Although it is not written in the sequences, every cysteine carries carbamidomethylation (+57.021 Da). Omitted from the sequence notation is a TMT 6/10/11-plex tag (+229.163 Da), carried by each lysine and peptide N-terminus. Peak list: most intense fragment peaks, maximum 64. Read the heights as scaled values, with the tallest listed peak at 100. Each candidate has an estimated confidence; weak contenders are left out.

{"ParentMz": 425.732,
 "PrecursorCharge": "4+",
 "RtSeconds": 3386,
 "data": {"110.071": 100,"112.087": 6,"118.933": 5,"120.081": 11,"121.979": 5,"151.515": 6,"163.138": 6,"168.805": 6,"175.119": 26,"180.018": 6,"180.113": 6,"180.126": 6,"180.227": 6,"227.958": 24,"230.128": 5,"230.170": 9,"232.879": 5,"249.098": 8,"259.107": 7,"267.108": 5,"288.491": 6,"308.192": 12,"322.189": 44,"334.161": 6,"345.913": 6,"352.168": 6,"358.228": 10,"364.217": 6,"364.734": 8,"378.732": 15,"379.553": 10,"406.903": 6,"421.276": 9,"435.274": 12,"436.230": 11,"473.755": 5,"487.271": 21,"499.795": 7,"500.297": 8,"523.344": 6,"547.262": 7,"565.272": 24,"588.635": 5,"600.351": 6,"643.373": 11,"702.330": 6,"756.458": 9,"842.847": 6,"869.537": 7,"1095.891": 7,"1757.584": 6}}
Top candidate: RGAEILEHEFNR
Estimated confidence: firm
Other contenders: none in contention
PTMs: only the fixed ones
Share of listed intensity explained: 58%
Cleavages seen: 7 of 11
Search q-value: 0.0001
Protein match: Myosin heavy chain 95F (jar, Q01989)
Residues: 1213-1224
Protein's organism: Drosophila melanogaster
Peak assignments: 110.071 (immonium H) | 322.189 (b4++) | 175.119 (y1+) | 565.272 (y4+) | 378.732 (b5++) | 435.274 (b6++) | 436.230 (y3+) | 120.081 (immonium F) | 643.373 (b4+) | 230.170 (cleaved tag) | 756.458 (b5+) | 500.297 (b7++ isotope) | 249.098 (int EH-H2O) | 869.537 (b6+) | 499.795 (b7++) | 547.262 (y4-H2O+) | 112.087 (immonium R-NH3) | 702.330 (y5+) | 267.108 (int EH)

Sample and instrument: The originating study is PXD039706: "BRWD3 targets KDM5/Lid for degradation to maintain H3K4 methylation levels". The specimen is from Drosophila melanogaster. Sample details: material: embryos; time: 18-24 h after egg laying; extract: anti-HA immunoprecipitation; mixed conditions: BRWD3-HA IP and Oregon-R control IP, 3 replicates each. Cleavage enzyme: trypsin. The peptide ions were fragmented by HCD; the mass spectrometer was Orbitrap Fusion.